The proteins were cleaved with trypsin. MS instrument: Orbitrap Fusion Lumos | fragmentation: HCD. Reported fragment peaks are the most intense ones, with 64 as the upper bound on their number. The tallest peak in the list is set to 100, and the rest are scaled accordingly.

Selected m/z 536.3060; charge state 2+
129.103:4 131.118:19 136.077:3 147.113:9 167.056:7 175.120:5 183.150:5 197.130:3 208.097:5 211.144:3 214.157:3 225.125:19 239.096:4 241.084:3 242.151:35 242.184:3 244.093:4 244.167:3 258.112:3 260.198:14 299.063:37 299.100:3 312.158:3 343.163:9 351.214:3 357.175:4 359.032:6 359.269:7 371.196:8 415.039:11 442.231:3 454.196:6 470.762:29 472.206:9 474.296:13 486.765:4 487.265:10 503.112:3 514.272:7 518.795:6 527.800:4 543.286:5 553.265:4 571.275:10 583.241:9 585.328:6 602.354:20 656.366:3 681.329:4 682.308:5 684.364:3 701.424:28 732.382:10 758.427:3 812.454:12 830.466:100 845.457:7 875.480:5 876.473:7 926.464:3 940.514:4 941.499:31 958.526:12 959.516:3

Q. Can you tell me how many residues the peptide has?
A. 9 residues in total.

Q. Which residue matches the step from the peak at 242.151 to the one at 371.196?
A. That is a gap of 129.045, so it matches glutamate (E) (residue mass 129.043).

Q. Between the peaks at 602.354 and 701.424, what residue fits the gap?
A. For a gap of 99.070, the match is valine (V), with residue mass 99.068.

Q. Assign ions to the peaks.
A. {"y1 +K": 147.113, "y2 +L": 260.198, "y3 +V": 359.269, "y4 +D": 474.296, "y5 +Q": 602.354, "y6 +V": 701.424, "y6++": 351.214, "y7 +E": 830.466, "y8 +Q": 958.526, "b2 +LQ": 242.151, "b3 +E": 371.196, "y1-H2O": 129.103, "y5-NH3": 585.328, "y7-H2O": 812.454, "y8-H2O": 940.514, "y8-NH3": 941.499, "y8-H2O++": 470.762, "b2-NH3": 225.125, "a2": 214.157, "precursor-NH3++": 527.800, "internal QD": 244.093, "internal QE": 258.112, "internal VQD": 343.163, "internal VQDV": 442.231, "internal EVQD": 472.206}

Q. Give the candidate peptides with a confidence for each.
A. LQEVQDVLK 0.99

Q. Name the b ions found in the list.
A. b2 and b3.

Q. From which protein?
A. Eukaryotic translation initiation factor 3 subunit L (eif-3.L, Q95QW0), residues 522 to 530.

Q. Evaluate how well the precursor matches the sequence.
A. Expected m/z 536.3059; deviation +0.3 ppm.